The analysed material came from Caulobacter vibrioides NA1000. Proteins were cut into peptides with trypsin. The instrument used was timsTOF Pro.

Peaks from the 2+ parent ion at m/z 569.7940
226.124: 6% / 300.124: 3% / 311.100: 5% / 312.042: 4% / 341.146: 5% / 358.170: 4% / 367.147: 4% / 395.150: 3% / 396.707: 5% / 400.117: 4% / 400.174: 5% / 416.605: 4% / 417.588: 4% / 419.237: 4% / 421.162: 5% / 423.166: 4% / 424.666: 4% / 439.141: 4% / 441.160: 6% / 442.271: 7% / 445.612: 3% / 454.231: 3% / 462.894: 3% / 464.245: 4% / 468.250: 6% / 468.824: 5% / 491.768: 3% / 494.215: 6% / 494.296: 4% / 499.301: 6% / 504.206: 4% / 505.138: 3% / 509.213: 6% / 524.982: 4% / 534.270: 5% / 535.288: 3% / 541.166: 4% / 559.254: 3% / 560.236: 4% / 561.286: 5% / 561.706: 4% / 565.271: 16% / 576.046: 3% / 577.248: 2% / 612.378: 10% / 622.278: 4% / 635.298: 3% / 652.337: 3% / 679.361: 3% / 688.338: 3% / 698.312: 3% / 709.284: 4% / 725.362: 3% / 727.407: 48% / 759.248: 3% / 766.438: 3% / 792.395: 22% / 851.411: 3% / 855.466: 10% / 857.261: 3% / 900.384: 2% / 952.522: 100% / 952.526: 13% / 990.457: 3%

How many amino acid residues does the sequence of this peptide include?
11 residues long.

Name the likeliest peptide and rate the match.
ADPQDLGPAVR, probability 0.99

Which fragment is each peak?
341.146 internal DPQ; 395.150 b4-17; 419.237 y8-18^2; 442.271 y4; 454.231 internal PQDL; 468.250 y9-17^2; 499.301 y5; 534.270 y10^2; 561.286 parent-17^2; 612.378 y6; 622.278 b6-18; 727.407 y7; 855.466 y8; 952.522 y9

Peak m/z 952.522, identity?
Assignment for m/z 952.522: y9, i.e. the last 9 residues (PQDLGPAVR), charge 1+.

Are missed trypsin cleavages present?
Zero.

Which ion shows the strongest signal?
You are looking at y9 at m/z 952.522, which corresponds to the last 9 residues (PQDLGPAVR), charge 1+.